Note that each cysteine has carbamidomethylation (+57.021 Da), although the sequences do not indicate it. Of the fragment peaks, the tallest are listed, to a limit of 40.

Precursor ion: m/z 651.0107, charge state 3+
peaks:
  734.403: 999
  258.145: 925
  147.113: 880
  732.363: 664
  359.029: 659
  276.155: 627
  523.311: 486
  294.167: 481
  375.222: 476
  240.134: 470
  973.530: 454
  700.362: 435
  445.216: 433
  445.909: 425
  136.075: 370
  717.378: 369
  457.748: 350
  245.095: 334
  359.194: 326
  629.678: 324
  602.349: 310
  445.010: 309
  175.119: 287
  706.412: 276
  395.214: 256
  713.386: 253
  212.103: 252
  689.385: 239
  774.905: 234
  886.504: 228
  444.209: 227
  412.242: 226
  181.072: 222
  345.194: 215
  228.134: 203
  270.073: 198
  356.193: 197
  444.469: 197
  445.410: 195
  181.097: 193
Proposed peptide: RHTKPNPM(ox)SGVQGGIVEK (99%)
PTMs: oxidation on M8
Error: -0.1 ppm
Backbone bonds with an ion: 11 of 17
Precursor neutral mass: 1950.010 Da
Order taken from the database: R1-H2, P5-N6, P7-M8, G10-Q12
What each peak is: 147.113 = y1, 276.155 = y2, 375.222 = y3, 602.349 = y6, 886.504 = y9, 973.530 = y10, 294.167 = b2, 395.214 = b3, 523.311 = b4, 734.403 = b6, 732.363 = b14 2+, 258.145 = y2-H2O, 713.386 = y7-NH3, 717.378 = b6-NH3, 359.194 = b6-NH3 2+, 706.412 = a6, 629.678 = precursor-CH4SO 3+, 212.103 = int(PN), 228.134 = int(VQ), 245.095 = int(PM(ox)), 356.193 = int(QGGI)

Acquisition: Digest: trypsin. Measured on Q Exactive (HCD).